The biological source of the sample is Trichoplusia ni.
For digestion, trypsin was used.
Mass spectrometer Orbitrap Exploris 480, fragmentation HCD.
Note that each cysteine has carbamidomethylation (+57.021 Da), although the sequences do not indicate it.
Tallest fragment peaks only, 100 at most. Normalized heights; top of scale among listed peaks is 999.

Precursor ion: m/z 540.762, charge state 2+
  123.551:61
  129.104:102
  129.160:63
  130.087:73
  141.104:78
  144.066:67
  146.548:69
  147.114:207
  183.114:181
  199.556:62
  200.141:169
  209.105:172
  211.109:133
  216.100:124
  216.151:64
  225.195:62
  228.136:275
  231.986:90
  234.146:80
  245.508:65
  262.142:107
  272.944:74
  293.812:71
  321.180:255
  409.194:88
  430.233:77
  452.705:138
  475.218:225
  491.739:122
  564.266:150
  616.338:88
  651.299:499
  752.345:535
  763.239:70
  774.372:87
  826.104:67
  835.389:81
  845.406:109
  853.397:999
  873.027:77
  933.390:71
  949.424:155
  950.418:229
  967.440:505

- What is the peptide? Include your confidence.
  INTTSNESSK
Probability correct: 99%

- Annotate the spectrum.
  {"147.114": "y1", "234.146": "y2", "321.180": "y3", "564.266": "y5", "651.299": "y6", "752.345": "y7", "853.397": "y8", "967.440": "y9", "228.136": "b2", "430.233": "b4", "129.104": "y1-H2O", "130.087": "y1-NH3", "835.389": "y8-H2O", "949.424": "y9-H2O", "950.418": "y9-NH3", "475.218": "y9-H2O²⁺", "211.109": "b2-NH3", "200.141": "a2", "216.100": "int(NT)"}

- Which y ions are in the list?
  y1, y2, y3, y5, y6, y7, y8 and y9.

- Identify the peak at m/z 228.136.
  m/z 228.136 is identified as b2, representing the first 2 residues (IN), charge 1+.

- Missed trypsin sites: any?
  No missed sites.

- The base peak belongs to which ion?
  m/z 853.397, ion y8, the last 8 residues (TTSNESSK), charge 1+.